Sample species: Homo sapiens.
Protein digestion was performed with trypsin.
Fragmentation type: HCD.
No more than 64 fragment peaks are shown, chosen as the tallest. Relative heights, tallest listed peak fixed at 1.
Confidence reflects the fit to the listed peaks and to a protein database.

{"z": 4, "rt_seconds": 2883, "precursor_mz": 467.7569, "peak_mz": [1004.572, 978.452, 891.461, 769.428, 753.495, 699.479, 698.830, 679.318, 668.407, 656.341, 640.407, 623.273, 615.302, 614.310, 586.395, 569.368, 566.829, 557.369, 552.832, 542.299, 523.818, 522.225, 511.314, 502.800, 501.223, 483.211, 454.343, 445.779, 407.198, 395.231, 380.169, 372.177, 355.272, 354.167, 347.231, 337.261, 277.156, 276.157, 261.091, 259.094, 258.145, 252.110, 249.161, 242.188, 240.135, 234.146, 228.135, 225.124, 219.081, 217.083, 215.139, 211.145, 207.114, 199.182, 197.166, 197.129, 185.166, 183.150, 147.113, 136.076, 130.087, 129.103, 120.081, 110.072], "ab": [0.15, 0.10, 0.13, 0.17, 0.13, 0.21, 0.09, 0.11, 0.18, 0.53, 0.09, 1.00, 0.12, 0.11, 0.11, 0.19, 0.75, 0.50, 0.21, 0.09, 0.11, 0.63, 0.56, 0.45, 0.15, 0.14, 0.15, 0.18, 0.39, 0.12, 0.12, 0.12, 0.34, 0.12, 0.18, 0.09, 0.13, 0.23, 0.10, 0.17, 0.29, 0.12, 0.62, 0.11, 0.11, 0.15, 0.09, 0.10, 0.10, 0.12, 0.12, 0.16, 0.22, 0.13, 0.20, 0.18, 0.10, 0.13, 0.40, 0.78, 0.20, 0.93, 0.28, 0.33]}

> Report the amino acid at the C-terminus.
K, that is, lysine.

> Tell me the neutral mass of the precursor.
1866.998 Da = 4 × (m/z − 1.00728).

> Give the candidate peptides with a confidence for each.
KLLVDAIHNQLTDMEK
Posterior probability: 99%

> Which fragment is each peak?
623.273 is y5; 129.103 is y1-18; 566.829 is b10^2; 522.225 is y4; 502.800 is b9^2; 147.113 is y1; 407.198 is y3; 355.272 is b3; 110.072 is imm H; 258.145 is y2-18; 276.157 is y2; 130.087 is y1-17; 569.368 is b5; 197.129 is int LT-18; 445.779 is b8^2; 454.343 is b4; 753.495 is b7; 215.139 is int LT; 217.083 is int TD; 252.110 is int HN; 380.169 is int HNQ; 242.188 is b2; 261.091 is int ME; 978.452 is y8; 698.830 is y12-18^2; 640.407 is b6; 337.261 is b3-18

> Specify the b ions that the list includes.
b2, b3, b4, b5, b6, b7, b8, b9 and b10.

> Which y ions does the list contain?
y1, y2, y3, y4, y5 and y8.